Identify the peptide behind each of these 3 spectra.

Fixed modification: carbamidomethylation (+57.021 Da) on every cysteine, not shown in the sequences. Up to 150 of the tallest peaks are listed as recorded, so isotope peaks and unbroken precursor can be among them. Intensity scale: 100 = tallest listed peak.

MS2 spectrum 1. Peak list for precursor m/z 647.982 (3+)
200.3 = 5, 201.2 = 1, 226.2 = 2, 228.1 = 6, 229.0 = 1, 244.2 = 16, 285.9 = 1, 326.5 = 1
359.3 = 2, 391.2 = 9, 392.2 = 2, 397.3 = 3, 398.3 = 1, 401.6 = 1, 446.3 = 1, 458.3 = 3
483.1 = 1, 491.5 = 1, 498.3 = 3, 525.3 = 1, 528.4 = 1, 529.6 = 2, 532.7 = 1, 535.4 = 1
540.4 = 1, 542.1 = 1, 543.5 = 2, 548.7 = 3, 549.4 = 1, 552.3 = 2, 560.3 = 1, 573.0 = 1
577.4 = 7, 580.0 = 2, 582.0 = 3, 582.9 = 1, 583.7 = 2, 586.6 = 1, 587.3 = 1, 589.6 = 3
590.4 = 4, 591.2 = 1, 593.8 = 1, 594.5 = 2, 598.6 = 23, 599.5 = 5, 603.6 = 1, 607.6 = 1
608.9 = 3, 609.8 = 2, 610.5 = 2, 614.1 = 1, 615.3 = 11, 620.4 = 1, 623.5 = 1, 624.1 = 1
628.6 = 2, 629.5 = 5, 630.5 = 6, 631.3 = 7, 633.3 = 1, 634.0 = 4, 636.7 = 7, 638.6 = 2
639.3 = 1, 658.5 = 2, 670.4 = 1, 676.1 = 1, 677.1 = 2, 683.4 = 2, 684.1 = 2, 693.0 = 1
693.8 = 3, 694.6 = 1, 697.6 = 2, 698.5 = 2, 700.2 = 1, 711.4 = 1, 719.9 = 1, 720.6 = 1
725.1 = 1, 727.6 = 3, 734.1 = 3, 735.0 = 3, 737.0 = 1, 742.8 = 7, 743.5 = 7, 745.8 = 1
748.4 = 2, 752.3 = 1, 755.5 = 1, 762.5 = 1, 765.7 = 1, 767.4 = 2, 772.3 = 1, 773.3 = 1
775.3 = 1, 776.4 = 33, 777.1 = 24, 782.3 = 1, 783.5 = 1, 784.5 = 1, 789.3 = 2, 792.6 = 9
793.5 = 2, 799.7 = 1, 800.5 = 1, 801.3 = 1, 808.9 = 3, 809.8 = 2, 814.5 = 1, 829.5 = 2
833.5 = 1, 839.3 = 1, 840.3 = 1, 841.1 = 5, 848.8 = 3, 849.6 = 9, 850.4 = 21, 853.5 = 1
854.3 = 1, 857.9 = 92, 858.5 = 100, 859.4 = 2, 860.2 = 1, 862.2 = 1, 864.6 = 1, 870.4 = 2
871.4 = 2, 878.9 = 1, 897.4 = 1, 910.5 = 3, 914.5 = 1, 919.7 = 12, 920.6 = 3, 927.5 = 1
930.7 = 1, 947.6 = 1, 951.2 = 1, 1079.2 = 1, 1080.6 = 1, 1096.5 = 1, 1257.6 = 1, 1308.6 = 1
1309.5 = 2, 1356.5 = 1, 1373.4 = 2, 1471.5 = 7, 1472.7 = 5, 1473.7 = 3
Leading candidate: NLYGEVIGTRT[Phospho]EAVDPK
Conf.: firm
Mods: phosphorylation on T11
Bonds covered: 8 of 16
Residues whose order the peaks leave open: N1-L2, G4-E5, V6-G8, R10-A13, P16-K17
Peaks accounted for:
| m/z | ion |
|---|---|
| 857.9 | y15++ |
| 776.4 | y14++ |
| 850.4 | b15++ |
| 244.2 | y2+ |
| 615.3 | prec-H3PO4+++ |
| 849.6 | b16-H3PO4++ or y15-NH3++ |
| 391.2 | b3+ |
| 792.6 | b14++ |
| 743.5 | b14-H3PO4++ |
| 228.1 | b2+ |
| 841.1 | b15-H2O++ |
| 200.3 | a2+ |
| 727.6 | y14-H3PO4++ |
| 548.7 | y9++ |
| 808.9 | y15-H3PO4++ |
| 458.3 | y4+ |
| 693.8 | b13-H3PO4++ |
| 498.3 | y8++ |
| 767.4 | y14-H2O++ |
| 683.4 | y12++ |
| 392.2 | b3+ iso1 |

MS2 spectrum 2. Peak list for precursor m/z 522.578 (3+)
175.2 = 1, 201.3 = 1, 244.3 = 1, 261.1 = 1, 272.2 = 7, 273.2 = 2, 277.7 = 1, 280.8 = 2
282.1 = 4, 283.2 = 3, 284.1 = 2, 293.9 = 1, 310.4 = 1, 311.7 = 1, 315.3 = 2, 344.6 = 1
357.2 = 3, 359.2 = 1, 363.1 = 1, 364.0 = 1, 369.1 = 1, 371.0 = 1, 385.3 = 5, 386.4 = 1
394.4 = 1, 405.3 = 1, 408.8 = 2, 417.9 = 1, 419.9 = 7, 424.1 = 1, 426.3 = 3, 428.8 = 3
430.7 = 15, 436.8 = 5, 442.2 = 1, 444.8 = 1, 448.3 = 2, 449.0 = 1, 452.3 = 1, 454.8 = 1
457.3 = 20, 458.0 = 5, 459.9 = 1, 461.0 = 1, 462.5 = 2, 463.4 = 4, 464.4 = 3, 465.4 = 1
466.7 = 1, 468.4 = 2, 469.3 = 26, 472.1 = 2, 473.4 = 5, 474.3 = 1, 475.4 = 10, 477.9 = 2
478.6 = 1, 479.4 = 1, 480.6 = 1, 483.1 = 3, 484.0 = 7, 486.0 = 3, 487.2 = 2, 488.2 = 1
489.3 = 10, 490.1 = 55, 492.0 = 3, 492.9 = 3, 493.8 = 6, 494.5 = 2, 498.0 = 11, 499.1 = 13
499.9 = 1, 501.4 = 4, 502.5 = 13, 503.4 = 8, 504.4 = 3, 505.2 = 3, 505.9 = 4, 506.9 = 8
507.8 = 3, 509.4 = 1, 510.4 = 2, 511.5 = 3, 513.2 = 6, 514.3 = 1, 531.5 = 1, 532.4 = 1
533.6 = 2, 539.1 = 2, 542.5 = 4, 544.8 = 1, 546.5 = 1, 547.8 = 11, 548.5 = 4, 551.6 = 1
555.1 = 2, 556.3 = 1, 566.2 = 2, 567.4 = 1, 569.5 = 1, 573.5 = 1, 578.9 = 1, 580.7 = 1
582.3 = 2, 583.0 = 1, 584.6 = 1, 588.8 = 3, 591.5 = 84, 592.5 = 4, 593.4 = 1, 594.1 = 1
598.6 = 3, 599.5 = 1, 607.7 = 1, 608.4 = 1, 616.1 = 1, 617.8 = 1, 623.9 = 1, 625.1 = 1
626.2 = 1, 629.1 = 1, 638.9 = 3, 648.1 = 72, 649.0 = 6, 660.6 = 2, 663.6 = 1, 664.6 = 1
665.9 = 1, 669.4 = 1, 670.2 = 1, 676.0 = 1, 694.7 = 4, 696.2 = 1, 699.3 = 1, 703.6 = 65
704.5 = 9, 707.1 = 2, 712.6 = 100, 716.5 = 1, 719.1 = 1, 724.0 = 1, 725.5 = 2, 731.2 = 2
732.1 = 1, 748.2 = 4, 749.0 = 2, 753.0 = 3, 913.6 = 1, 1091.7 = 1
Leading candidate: AAEIST[Phospho]PERTDAPK
Conf.: good
Mods: phosphorylation on T6
Bonds covered: 5 of 13
Residues whose order the peaks leave open: P7-K14
Peaks accounted for:
| m/z | ion |
|---|---|
| 712.6 | y12++ |
| 591.5 | y10++ |
| 648.1 | y11++ |
| 703.6 | y12-H2O++ |
| 490.1 | prec-H3PO4+++ |
| 469.3 | b9-H3PO4++ |
| 457.3 | y8++ |
| 499.1 | y13+++ or y9-H3PO4++ |
| 547.8 | y9++ |
| 475.4 | y12+++ |
| 272.2 | b3+ |
| 385.3 | b4+ |
| 542.5 | y10-H3PO4++ |
| 386.4 | b4+ iso1 |

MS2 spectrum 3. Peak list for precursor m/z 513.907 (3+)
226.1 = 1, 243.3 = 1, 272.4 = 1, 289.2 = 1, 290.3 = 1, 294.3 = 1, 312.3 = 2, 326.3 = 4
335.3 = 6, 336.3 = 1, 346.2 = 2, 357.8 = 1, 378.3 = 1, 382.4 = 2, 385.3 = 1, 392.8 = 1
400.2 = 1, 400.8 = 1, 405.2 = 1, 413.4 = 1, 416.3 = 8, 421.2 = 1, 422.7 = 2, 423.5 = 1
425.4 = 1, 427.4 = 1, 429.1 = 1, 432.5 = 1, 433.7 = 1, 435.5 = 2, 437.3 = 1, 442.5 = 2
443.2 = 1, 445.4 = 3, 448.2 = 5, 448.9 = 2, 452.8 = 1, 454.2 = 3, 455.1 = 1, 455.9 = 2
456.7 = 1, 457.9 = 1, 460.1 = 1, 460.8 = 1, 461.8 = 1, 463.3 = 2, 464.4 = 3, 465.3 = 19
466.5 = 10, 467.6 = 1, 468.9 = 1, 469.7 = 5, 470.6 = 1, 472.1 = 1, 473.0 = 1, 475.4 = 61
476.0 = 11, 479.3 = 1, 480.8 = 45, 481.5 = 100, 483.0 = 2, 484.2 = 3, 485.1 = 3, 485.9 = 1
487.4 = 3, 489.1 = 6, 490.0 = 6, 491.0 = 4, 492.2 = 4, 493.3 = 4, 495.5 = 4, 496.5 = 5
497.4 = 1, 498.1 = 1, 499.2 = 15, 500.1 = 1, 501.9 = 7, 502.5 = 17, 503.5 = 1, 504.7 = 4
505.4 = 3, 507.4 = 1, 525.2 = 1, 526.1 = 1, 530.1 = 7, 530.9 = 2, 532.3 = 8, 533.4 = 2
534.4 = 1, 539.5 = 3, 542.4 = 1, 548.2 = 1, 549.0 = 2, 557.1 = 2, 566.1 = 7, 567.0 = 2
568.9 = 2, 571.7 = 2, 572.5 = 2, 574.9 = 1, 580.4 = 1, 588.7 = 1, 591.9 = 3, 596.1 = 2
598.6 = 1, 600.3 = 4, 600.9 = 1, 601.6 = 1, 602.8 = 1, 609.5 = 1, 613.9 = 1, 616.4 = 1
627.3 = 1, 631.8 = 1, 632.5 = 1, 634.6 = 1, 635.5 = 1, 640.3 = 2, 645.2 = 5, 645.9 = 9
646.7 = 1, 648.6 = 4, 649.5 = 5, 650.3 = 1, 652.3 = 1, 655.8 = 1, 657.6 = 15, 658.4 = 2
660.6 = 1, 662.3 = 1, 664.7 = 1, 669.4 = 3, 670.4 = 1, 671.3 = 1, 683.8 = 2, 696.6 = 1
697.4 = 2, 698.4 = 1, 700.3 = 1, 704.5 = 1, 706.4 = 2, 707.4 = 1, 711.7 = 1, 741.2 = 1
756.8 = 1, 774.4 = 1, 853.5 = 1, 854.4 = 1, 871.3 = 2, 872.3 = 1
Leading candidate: KNS[Phospho]FNSLHSVGNR
Conf.: good
Other possibilities: KNSFNS[Phospho]LHSVGNR [speculative]
Mods: phosphorylation on S3
Bonds covered: 7 of 12
Residues whose order the peaks leave open: S3-F4, N5-L7, G11-R13
Peaks accounted for, taking the likeliest candidate:
| m/z | ion |
|---|---|
| 481.5 | prec-H3PO4+++ |
| 465.3 | y12-H2O+++ |
| 499.2 | b9-H3PO4++ |
| 657.6 | y12-H3PO4++ |
| 532.3 | y5+ |
| 335.3 | y6++ |
| 649.5 | y11++ |
| 492.2 | y9++ |
| 504.7 | b8++ |
| 600.3 | y11-H3PO4++ |
| 669.4 | y6+ |
| 445.4 | y4+ |
| 706.4 | y12++ |
| 346.2 | y3+ |
| 455.9 | b8-H3PO4++ |
| 533.4 | y5+ iso1 |
| 670.4 | y6+ iso1 |

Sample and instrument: The sample is from Arabidopsis thaliana. The protease here was trypsin. Instrument of acquisition: LTQ Orbitrap. The fragment scans are low resolution (about ±0.5 m/z).